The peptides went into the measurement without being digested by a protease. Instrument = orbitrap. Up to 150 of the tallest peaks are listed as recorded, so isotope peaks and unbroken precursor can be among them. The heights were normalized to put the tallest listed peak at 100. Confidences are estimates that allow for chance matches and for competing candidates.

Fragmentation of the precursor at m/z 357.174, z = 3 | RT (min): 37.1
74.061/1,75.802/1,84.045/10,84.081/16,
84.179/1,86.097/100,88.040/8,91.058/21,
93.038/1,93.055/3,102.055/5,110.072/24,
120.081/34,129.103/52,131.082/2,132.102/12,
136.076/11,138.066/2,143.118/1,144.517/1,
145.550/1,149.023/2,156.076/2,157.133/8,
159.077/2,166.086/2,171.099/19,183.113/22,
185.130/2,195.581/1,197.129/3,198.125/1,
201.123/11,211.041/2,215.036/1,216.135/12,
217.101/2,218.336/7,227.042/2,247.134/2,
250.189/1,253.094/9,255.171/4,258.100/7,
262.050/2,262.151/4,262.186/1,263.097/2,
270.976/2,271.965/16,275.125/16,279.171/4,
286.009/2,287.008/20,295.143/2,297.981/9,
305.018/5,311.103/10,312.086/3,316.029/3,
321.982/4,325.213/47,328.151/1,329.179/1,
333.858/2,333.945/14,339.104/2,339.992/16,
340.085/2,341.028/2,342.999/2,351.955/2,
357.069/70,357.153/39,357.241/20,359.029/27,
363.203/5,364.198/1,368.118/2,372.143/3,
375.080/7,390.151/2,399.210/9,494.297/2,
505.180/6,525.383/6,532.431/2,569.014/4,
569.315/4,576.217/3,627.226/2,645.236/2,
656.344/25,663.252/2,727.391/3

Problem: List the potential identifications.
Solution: HHDDASKFI [99%]

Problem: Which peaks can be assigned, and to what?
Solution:
mz,ion
84.081,imm. K-NH3
86.097,imm. L/I
88.040,imm. D
110.072,imm. H
120.081,imm. F
132.102,y1
138.066,b2²⁺
195.581,b3²⁺
247.134,a2
253.094,b4²⁺
275.125,b2
279.171,y2
363.203,internal-SKF
368.118,internal-HDD
372.143,b3-H2O
390.151,b3
494.297,y4
505.180,b4
576.217,b5
645.236,b6-H2O
663.252,b6